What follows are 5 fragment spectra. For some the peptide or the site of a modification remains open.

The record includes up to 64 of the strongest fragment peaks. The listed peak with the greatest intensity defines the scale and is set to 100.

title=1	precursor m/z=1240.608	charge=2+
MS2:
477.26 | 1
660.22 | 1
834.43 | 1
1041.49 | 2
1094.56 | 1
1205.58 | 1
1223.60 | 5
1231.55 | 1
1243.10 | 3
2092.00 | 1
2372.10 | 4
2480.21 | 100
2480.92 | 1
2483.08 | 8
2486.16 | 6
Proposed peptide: YEHDDIVSTVTVLSSGTQAVSGSK (60%); else anything else (40%)
Neutral mass: 2479.201 Da
Identified fragments:
y5: 477.26
b5: 660.22
y9: 834.43
y22 2+: 1094.56
parent: 2480.21

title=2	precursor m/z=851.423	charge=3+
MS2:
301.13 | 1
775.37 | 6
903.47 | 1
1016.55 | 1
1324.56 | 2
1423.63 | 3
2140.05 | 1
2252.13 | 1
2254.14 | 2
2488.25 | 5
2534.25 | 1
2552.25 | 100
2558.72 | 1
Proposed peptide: HYIAM(ox)FESSQNVLLKPTESWR (90%)
Bond coverage: 6 of 20
From protein: Exportin-4 (Xpo4, Q9ESJ0)
Organism: Mus musculus
Neutral mass: 2551.247 Da
Identified fragments:
b2: 301.13
y6: 775.37
y7: 903.47
y8: 1016.55
b11: 1324.56
b12: 1423.63
y19: 2252.13
parent: 2552.25

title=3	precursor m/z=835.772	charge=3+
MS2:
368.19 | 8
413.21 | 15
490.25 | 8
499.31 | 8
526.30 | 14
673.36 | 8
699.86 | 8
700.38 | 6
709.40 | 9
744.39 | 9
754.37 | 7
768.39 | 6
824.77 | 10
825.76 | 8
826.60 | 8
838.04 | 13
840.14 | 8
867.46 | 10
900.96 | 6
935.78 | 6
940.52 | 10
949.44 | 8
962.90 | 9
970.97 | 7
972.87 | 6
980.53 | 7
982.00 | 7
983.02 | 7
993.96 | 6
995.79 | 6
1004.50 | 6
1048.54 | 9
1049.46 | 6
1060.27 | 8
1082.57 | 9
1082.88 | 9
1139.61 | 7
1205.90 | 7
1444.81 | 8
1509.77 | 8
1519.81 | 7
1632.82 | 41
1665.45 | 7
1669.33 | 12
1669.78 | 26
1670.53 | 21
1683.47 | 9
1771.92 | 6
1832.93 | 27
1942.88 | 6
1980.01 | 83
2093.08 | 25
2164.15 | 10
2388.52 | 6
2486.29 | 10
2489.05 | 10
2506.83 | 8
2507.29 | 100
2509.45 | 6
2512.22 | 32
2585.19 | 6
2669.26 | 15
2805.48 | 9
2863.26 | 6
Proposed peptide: GAVNALFTVPHTHVFYLTQSFR (90%)
Bond coverage: 8 of 21
From protein: F-box DNA helicase 1 (Fbh1, Q8K2I9)
Organism: Mus musculus
Neutral mass: 2504.294 Da
Identified fragments:
b5: 413.21
b6: 526.30
b7: 673.36
y11 2+: 699.86
y12 2+: 768.39
y16-NH3 2+: 982.00
y18 2+: 1082.57
y19 2+: 1139.61
y13: 1632.82
y15: 1832.93
y16: 1980.01
y17: 2093.08
y18: 2164.15

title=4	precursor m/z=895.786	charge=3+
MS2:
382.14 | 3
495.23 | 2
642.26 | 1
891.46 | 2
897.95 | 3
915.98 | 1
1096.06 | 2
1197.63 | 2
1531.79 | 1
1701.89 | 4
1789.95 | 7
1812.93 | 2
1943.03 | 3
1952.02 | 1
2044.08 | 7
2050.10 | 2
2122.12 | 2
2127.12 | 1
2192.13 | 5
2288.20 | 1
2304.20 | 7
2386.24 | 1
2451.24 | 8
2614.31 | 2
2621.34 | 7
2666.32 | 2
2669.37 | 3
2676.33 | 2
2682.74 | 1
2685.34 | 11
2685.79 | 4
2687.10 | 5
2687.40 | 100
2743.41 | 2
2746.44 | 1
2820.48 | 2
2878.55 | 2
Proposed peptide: AYM(ox)LM(ox)TLQGLEYLHQHWILHR (90%)
Bond coverage: 8 of 20
From protein: Cyclin-dependent kinase 7 (Cdk7, Q03147)
Organism: Mus musculus
Neutral mass: 2684.336 Da
Identified fragments:
b3: 382.14
b4: 495.23
b5: 642.26
y17 2+: 1096.06
y11: 1531.79
y13: 1701.89
y14-NH3: 1812.93
y15: 1943.03
y16: 2044.08
y17-CH4SO: 2127.12
y18: 2304.20
y19: 2451.24
y20: 2614.31
parent: 2685.34

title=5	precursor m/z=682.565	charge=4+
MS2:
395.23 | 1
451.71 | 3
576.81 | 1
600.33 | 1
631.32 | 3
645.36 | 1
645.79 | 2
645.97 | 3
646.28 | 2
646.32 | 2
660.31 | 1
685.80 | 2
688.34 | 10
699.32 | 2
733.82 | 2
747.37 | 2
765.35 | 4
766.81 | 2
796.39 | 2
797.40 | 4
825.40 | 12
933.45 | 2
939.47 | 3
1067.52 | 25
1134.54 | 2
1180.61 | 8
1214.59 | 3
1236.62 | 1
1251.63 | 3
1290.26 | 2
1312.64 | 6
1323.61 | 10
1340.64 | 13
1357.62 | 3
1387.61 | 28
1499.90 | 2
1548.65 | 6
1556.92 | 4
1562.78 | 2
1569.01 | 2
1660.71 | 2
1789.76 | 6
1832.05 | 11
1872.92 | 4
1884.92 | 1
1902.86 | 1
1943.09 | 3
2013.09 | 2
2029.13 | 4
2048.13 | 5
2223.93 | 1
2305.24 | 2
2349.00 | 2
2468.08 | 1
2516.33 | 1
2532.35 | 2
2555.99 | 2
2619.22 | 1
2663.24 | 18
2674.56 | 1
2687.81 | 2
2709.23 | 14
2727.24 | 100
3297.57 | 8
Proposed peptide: RPTFEGHIEIC(cam)PPGM(ox)SHSAC(cam)SVNK (90%)
Bond coverage: 11 of 23
From protein: Serine/threonine-protein phosphatase 6 regulatory subunit 3 (Ppp6r3, Q922D4)
Organism: Mus musculus
Neutral mass: 2726.231 Da
Identified fragments:
y8 2+: 451.71
b5: 631.32
y12 2+: 645.79
y6-H2O: 660.31
y13-NH3 2+: 685.80
b6: 688.34
y7: 765.35
b14 2+: 796.39
a7: 797.40
b7: 825.40
b9: 1067.52
b10: 1180.61
a11: 1312.64
b11-NH3: 1323.61
b11: 1340.64
y13: 1387.61
y15: 1660.71
y16: 1789.76
y17: 1902.86
parent: 2727.24

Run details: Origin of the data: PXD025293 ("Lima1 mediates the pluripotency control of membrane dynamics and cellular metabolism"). Species: Mus musculus. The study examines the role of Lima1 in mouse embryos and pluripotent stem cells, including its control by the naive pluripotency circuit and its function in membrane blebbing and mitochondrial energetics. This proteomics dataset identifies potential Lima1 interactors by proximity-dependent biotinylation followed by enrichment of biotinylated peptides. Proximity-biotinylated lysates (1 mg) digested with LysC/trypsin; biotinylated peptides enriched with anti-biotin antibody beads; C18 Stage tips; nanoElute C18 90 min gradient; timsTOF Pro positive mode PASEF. Proteins were digested with trypsin. The mass spectrometer was timsTOF Pro. The software merged each recognised isotope cluster into one peak at charge 1.